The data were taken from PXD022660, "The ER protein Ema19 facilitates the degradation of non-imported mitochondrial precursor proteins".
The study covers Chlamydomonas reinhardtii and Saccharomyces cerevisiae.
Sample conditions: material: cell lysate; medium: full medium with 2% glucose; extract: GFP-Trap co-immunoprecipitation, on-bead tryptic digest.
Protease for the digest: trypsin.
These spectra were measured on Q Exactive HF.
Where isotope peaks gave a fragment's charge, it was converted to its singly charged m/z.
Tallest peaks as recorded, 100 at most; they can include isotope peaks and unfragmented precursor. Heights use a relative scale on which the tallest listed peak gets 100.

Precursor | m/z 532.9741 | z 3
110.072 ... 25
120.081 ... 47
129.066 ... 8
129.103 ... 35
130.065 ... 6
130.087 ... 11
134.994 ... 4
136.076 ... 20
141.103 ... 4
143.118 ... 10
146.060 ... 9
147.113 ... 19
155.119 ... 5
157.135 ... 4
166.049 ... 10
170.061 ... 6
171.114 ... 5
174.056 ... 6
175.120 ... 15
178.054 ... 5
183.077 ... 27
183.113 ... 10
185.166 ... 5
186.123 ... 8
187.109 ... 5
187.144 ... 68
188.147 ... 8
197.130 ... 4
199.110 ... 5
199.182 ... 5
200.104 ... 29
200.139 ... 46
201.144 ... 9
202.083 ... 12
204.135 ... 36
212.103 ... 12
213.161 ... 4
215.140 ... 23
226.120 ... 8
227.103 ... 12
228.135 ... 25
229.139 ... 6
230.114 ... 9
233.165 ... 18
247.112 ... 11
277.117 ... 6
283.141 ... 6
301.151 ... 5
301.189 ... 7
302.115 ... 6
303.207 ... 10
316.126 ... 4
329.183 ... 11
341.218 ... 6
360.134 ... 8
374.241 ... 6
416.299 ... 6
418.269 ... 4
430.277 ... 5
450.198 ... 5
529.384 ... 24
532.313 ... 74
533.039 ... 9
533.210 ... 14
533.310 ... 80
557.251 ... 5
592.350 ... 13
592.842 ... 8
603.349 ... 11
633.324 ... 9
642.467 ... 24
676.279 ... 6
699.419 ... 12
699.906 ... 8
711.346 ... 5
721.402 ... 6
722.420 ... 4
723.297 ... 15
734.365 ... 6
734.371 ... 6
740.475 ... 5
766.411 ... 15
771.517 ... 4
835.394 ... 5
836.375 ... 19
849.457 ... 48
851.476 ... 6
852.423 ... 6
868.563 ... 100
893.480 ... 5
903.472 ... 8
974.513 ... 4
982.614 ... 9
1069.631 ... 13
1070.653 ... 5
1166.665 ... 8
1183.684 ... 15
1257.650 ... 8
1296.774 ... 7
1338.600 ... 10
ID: AQTLNSNPEILLRK
Est. probability: 99%
Monoisotopic mass: 1595.8995 Da
Intensity explained: 31%
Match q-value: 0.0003
From protein: Ribosome biogenesis protein RLP7 (RLP7, P40693)
Precursor neutral mass: 1595.900 Da
Residues the ladder does not order: A1-Q2, L12-R13
Fragment annotation: y1 (147.113), y3 (416.299), y4 (529.384), y5 (642.467), y6 (771.517), y7 (868.563), y8 (982.614), y9 (1069.631), y10 (1183.684), y10^2 (592.350), y11 (1296.774), y12^2 (699.419), b2 (200.104), b3 (301.151), y1-H2O (129.103), y1-NH3 (130.087), y3-NH3^2 (200.139), y10-NH3 (1166.665), b2-NH3 (183.077), b3-H2O (283.141), b7-H2O (711.346), int(NSN) (316.126), int(TLN) (329.183)